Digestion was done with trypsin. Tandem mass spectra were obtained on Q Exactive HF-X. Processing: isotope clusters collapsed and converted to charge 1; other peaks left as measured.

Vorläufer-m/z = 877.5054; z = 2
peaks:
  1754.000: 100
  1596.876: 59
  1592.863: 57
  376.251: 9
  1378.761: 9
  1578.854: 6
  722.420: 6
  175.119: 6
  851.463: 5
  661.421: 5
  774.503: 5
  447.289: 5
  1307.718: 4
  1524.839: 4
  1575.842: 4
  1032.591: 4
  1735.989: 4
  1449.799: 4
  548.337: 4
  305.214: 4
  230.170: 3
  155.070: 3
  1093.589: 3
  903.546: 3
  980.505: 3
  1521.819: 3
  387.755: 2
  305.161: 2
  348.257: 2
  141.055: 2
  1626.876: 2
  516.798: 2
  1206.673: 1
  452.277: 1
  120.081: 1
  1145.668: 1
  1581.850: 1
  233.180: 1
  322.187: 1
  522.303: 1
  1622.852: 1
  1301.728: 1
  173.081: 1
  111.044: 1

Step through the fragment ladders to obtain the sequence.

Precursor m/z 877.5054, charge 2+, neutral mass 1752.996 Da.

Beginning at water plus a proton (19.018), read the y ions from the C-terminus:
y1 175.119: +156.101 = R
y2 322.187: +147.068 = F
y4 522.303: +200.116 = maybe L/I + S, or T + V; order not shown
y6 722.420: +200.117 = maybe L/I + S, or T + V; order not shown
y7 851.463: +129.043 = E
y8 980.505: +129.042 = E
y9 1093.589: +113.084 = L/I
y10 1206.673: +113.084 = L/I
y11 1307.718: +101.045 = T
y12 1378.761: +71.043 = A
Subtract the last y ion from the whole peptide (MH+): 375.24 = A with the terminal +304.21

b series, N-terminal residue first, counted from a proton (1.007):
b1 376.251: +375.244 = A with the terminal +304.21
b2 447.289: +71.038 = A
b3 548.337: +101.048 = T
b4 661.421: +113.084 = L/I
b5 774.503: +113.082 = L/I
b6 903.546: +129.043 = E
b7 1032.591: +129.045 = E
b8 1145.668: +113.077 = L/I

Given the precursor mass, the b ion at 1145.668 and the y ion at 522.303 break bonds that are 87.04 apart: S

Together the steps give (+304.21)-AATLLEELS[200.116 Da]FR, with each open stretch written as its mass. Any L could be I.

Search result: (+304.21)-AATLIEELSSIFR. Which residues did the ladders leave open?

- SI: calculated 200.116, observed 200.116
The whole peptide comes to 1752.995 Da, against 1752.996 measured.

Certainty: 0.99
Assignments: immonium F (120.08); y1 (175.12); y2-NH3 (305.16); cleaved tag (305.21); y2 (322.19); a1 (348.26); b1 (376.25); b2 (447.29); y4 (522.30); b3 (548.34); b4 (661.42); y6 (722.42); b5 (774.50); y7 (851.46); b6 (903.55); y8 (980.51); b7 (1032.59); y9 (1093.59); b8 (1145.67); y10 (1206.67); b10-H2O (1301.73); y11 (1307.72); y12 (1378.76); precursor (1754.00)